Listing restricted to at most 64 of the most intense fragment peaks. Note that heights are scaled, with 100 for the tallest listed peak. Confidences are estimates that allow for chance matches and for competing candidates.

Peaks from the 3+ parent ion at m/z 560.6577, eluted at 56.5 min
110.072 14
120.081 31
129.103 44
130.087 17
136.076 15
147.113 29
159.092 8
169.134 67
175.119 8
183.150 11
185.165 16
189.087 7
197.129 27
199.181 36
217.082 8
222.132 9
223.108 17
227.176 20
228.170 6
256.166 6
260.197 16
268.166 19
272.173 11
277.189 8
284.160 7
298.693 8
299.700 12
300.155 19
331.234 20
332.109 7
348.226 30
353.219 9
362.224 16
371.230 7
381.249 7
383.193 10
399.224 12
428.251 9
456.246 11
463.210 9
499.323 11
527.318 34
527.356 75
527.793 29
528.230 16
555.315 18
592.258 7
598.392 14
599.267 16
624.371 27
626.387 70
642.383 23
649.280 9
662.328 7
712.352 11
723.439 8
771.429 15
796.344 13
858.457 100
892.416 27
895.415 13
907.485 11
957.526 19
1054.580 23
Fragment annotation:
m/z 147.113: y1
m/z 260.197: y2
m/z 331.234: y3
m/z 527.356: y5
m/z 642.383: y6
m/z 771.429: y7
m/z 858.457: y8
m/z 957.526: y9
m/z 1054.580: y10
m/z 527.793: y10 2+
m/z 228.170: b2
m/z 527.318: b5
m/z 626.387: b6
m/z 723.439: b7
m/z 362.224: b7 2+
m/z 129.103: y1-H2O
m/z 130.087: y1-NH3
m/z 624.371: y6-H2O
m/z 353.219: b7-H2O 2+
m/z 499.323: a5
m/z 598.392: a6
m/z 169.134: VP-CO internal
m/z 189.087: SE-CO internal
m/z 197.129: VP internal
m/z 217.082: SE internal
m/z 268.166: PVA internal
m/z 284.160: PVS internal
m/z 300.155: EGL internal
m/z 332.109: SED internal
m/z 381.249: PVAI internal
m/z 383.193: DPVA internal
m/z 399.224: EGLV internal
m/z 428.251: KEGL internal
m/z 528.230: PVSED internal
Potential peptides:
#1 VKEGLVPVSEDPVAIK: 0.99
Elemental formula: C76H130N18O24; Theoretical neutral mass: 1678.9505 Da; Intensity explained: 66%; Bond coverage: 11 of 15; From protein: Ubiquitin carboxyl-terminal hydrolase 10 (USP10, Q14694); Position in protein: 380-395; Order taken from the database: V1-K2, E3-L5, P12-V13
Another precursor seems to contribute: ILVFGEDGSGK (2+, m/z 561.30): b2 227.176, y6 592.258, y7 649.280, y8 796.344, y9 895.415

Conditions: Sample origin: Homo sapiens. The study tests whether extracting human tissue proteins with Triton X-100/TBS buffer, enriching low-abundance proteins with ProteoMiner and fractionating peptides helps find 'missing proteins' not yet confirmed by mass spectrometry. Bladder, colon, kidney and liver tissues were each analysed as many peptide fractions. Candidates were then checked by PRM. Sample conditions: material: bladder tissue; method: LC-MS/MS, Q Exactive HF. The fragmentation method was HCD.